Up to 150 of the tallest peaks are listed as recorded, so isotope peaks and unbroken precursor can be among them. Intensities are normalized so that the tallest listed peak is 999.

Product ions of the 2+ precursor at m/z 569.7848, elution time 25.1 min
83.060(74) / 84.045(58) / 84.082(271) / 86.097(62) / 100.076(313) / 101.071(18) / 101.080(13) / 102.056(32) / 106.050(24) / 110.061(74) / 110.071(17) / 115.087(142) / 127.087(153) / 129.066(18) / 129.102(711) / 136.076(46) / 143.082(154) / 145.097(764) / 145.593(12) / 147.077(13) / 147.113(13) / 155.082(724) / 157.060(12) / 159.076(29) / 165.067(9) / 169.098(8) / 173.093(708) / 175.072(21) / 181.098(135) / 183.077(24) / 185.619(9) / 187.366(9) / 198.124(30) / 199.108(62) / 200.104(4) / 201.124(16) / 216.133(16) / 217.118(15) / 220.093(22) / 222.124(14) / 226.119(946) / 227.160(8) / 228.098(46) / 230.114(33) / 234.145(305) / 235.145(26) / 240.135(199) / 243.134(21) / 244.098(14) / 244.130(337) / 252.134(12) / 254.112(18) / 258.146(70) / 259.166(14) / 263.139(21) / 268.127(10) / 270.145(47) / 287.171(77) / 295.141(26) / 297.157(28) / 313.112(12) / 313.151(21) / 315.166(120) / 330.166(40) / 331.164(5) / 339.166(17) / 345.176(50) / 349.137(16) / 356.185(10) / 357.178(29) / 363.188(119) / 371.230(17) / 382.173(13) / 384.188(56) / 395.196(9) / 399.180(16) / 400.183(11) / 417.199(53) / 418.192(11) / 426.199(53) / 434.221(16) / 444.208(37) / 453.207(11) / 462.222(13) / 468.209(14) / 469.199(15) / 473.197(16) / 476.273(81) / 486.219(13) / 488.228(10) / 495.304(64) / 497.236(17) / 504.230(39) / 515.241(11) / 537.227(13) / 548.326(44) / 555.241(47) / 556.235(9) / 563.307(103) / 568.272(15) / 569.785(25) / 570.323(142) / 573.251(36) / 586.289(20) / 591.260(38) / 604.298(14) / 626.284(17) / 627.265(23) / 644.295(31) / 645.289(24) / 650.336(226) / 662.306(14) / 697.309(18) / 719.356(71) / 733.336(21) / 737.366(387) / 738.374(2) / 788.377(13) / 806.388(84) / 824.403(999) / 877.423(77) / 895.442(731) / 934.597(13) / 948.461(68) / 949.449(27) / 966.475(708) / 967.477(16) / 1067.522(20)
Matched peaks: {"84.045": "immonium E-H2O", "84.082": "immonium K-NH3", "86.097": "immonium L/I", "102.056": "immonium E", "106.050": "y1", "115.087": "internal-AA-CO", "143.082": "internal-AA", "145.097": "a2", "147.077": "internal-SS-CO", "155.082": "b2-H2O", "157.060": "internal-SS-H2O", "159.076": "internal-AS", "173.093": "b2", "175.072": "internal-SS", "201.124": "internal-SL", "216.133": "a3", "217.118": "y2-NH3", "226.119": "b3-H2O", "230.114": "internal-AAS", "234.145": "y2", "240.135": "internal-EK-H2O", "243.134": "internal-LE", "244.130": "b3", "258.146": "internal-EK", "287.171": "a4", "297.157": "b4-H2O", "315.166": "b4", "330.166": "internal-SLE", "331.164": "internal-TAAS", "345.176": "y3-H2O", "349.137": "internal-SSSS", "363.188": "y3", "371.230": "internal-LEK", "384.188": "b5-H2O", "417.199": "internal-SSLE", "476.273": "y4", "563.307": "y5", "569.785": "p++", "645.289": "b8-H2O", "650.336": "y6", "719.356": "y7-H2O", "737.366": "y7", "738.374": "y7 isotope", "806.388": "y8-H2O", "824.403": "y8", "877.423": "y9-H2O", "895.442": "y9", "948.461": "y10-H2O", "949.449": "y10-NH3", "966.475": "y10", "967.477": "y10 isotope", "1067.522": "y11"}
ID: ATAASSSSLEKS (confident)
Molecular formula: C45H79N13O21
Calculated mass: 1137.5513 Da
Share of listed intensity explained: 75%
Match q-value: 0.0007
Measured neutral mass: 1137.555 Da
Residues whose order the peaks leave open: none

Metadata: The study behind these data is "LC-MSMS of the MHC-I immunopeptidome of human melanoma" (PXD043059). Source organism: Homo sapiens. Recorded for this sample: extract: MHC class I immunoprecipitated peptides. The spectra come from peptides that were not subjected to protease digestion. Measurements were performed with orbitrap as the instrument.